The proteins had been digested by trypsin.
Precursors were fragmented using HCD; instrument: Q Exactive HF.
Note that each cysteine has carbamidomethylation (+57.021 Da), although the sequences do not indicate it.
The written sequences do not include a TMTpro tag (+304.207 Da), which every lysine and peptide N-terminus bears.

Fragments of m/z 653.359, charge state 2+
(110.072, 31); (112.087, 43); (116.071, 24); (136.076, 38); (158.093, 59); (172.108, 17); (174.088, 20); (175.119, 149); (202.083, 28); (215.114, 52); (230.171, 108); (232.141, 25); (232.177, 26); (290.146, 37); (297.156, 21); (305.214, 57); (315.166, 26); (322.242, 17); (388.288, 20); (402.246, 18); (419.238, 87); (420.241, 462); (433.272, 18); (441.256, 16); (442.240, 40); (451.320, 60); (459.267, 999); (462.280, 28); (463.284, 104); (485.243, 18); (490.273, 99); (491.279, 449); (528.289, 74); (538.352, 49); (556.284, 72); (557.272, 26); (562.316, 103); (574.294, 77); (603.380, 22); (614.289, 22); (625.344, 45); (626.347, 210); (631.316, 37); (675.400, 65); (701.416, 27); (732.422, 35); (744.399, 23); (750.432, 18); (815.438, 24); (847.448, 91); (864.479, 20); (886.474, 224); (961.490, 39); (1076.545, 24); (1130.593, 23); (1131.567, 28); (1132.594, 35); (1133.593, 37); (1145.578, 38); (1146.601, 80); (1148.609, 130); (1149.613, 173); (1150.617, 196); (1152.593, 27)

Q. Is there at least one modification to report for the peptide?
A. Yes, as follows: deamidation on N6.

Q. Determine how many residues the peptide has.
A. 11 residues in total.

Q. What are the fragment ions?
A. 175.119 [y1 +R] | 232.141 [y2 +G] | 402.246 [y4 +GL] | 459.267 [y5 +G] | 574.294 [y6 +N[Deamidated]] | 631.316 [y7 +G] | 744.399 [y8 +L] | 815.438 [y9 +A] | 886.474 [y10 +A] | 420.241 [b1 +D] | 491.279 [b2 +A] | 562.316 [b3 +A] | 675.400 [b4 +L] | 732.422 [b5 +G] | 847.448 [b6 +N[Deamidated]] | 961.490 [b8 +GG] | 158.093 [y1-NH3] | 215.114 [y2-NH3] | 442.240 [y5-NH3] | 557.272 [y6-NH3] | 614.289 [y7-NH3] | 463.284 [a2] | 112.087 [R-NH3 immonium] | 305.214 [cleaved tag]

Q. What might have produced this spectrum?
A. DAALGN[Deamidated]GGLGR - 0.99